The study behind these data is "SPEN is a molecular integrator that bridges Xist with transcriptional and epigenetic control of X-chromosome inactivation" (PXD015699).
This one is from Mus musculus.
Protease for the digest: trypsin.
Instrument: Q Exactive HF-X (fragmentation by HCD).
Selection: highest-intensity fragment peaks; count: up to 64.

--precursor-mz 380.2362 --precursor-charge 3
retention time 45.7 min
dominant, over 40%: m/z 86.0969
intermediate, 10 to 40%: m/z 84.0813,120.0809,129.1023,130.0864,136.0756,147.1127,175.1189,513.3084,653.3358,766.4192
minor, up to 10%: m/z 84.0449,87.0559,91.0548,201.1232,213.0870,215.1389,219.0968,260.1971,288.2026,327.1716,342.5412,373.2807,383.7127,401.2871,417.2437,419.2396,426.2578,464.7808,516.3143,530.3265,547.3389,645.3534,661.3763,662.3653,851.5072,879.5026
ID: IPNRGIDLLK
Probability correct: 0.95
Theoretical neutral mass: 1137.6870 Da; Precursor error: -0.2 ppm; Bonds covered: 5 of 9; Measured neutral mass: 1137.687 Da; Stretches of unproven order: N3-D7
Peaks accounted for:
mz,ion
84.0813,K-NH3 immonium
86.0969,L/I immonium
87.0559,N immonium
129.1023,y1-H2O
130.0864,y1-NH3
147.1127,y1
260.1971,y2
342.5412,y9³⁺
373.2807,y3
383.7127,b7²⁺
464.7808,y8²⁺
513.3084,y9²⁺
653.3358,int(PNRGID)
766.4192,b7
851.5072,a8
879.5026,b8